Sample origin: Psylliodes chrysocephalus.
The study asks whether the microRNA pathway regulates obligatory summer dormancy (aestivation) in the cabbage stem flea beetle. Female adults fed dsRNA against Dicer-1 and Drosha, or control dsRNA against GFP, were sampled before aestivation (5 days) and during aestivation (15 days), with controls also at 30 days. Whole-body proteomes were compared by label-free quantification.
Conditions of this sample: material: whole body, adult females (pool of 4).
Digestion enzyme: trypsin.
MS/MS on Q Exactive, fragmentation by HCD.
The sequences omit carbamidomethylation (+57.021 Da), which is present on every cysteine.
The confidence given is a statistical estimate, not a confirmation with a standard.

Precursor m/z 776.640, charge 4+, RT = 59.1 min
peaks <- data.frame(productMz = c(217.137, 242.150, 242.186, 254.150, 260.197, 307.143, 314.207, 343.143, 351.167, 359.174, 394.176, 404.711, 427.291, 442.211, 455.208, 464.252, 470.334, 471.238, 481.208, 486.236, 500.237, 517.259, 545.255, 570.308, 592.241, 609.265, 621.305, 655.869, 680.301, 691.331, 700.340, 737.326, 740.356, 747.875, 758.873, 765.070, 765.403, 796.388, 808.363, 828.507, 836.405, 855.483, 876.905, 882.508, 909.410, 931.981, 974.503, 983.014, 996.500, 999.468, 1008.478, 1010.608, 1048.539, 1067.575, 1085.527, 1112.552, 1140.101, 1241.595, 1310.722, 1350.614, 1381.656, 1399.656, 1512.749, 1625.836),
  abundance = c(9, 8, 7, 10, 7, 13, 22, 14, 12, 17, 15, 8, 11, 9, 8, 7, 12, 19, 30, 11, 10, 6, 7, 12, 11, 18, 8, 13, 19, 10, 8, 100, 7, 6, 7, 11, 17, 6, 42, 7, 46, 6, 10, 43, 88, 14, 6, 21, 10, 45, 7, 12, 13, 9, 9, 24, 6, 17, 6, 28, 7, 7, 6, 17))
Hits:
- ALWDHNVYLEGTLLKPNMVTAGAQSSCK (99%)
Formula: C136H215N37O42S2; Bonds covered: 18 of 27; Neutral mass: 3102.531 Da
Explained peaks:
ion	m/z
internal-LK	242.186
y(2)+	307.143
internal-PNM	343.143
y(3)+	394.176
internal-PNMV	442.211
y(9)++	455.208
internal-KPNM	471.238
y(4)+	481.208
b(4)+	486.236
b(8)++	500.237
y(5)-NH3+	592.241
y(5)+	609.265
b(10)++	621.305
y(6)+	680.301
b(12)-H2O++	691.331
b(12)++	700.340
b(13)-H2O++	747.875
y(8)+	808.363
b(7)+	836.405
y(9)+	909.410
y(18)++	931.981
b(17)-NH3++	974.503
b(17)++	983.014
y(19)++	996.500
b(8)+	999.468
y(10)+	1008.478
b(18)++	1048.539
b(9)+	1112.552
b(10)+	1241.595
y(13)+	1350.614
b(12)-H2O+	1381.656
b(12)+	1399.656
b(13)+	1512.749
b(14)+	1625.836